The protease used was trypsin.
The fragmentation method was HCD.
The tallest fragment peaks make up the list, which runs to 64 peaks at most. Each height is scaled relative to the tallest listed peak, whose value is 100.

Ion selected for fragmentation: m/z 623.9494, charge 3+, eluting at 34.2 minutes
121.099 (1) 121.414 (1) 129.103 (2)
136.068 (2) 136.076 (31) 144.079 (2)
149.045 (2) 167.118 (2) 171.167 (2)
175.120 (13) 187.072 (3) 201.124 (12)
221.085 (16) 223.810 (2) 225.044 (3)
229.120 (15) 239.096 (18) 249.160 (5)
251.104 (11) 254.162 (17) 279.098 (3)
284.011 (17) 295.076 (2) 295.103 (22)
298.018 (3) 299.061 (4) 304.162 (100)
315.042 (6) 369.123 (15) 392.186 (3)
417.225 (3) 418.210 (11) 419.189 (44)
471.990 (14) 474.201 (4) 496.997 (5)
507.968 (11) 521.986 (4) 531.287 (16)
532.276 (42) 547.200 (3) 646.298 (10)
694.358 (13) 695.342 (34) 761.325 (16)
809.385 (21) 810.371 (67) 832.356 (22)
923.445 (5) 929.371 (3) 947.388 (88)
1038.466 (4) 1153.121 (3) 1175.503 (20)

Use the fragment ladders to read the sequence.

Precursor: m/z 623.9494; charge: 3+; neutral mass: 1868.826 Da.

y series, C-terminal residue first, counted from water plus a proton (19.018):
y1 175.120: +156.102 = R
y2 304.162: +129.042 = E
y3 419.189: +115.027 = possibly D
y4 532.276: +113.087 = L/I
y5 695.342: +163.066 = Y
y6 810.371: +115.029 = D
y7 923.445: +113.074 = L/I
y8 1038.466: +115.021 = D
MH+ exceeds the last y ion by 831.37, corresponding to a gap, left open

Reading the b ions from the N-terminus, with a proton (1.007) as the start:
b2 254.162: +253.155 = a gap that could be P + R
b3 417.225: +163.063 = Y
b5 646.298: +229.073 = a gap that could be D + N
b6 761.325: +115.027 = D
b7 832.356: +71.031 = A
b8 947.388: +115.032 = D
b10 1175.503: +228.115 = a gap that could be D + L/I, or E + V

These steps get as far as [253.155]Y[229.073]DADLDYL[115.027]ER, leaving the gaps open. L stands for leucine or isoleucine, which have the same mass.

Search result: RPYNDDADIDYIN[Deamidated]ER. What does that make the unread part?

253.155 = RP (calculated 253.154)
229.073 = ND (calculated 229.070)
115.027 = N[Deamidated] (calculated 115.027)
Its calculated mass is 1868.818 Da, and the precursor gives 1868.826.

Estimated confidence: very high
Matched peaks: 304.162 y2 | 947.388 b8 | 810.371 y6 | 419.189 y3 | 532.276 y4 | 695.342 y5 | 136.076 immonium Y | 832.356 b7 | 1175.503 b10 | 254.162 b2 | 761.325 b6 | 229.120 internal DI | 175.120 y1 | 201.124 internal DI-CO | 251.104 internal DY-CO | 646.298 b5 | 923.445 y7 | 1038.466 y8 | 474.201 b8++ | 417.225 b3 | 929.371 b8-H2O | 187.072 internal DA | 279.098 internal DY